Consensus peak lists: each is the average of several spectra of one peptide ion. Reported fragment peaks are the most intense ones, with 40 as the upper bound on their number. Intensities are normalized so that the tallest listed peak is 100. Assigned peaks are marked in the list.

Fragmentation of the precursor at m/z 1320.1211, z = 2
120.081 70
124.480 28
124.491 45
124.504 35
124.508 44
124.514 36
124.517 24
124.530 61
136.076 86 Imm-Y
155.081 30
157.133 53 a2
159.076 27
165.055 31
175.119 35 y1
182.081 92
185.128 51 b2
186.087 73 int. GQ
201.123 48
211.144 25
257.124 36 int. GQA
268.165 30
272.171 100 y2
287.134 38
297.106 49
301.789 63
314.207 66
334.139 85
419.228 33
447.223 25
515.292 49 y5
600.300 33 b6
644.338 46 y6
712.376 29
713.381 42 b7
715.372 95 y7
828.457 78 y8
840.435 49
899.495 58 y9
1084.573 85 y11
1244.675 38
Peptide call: AIDTAQIY[Phospho]DNEAAVGQAIAESGVPR (good, 90%)
PTMs: phosphorylation on Y8
Formula: C109H176N31O43P
Bond coverage: 11 of 24
Protein: Methylglyoxal reductase DkgB (dkgB, P30863)
Location: 32-56

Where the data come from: This sample is of Escherichia coli origin. Fragment ions were generated by HCD.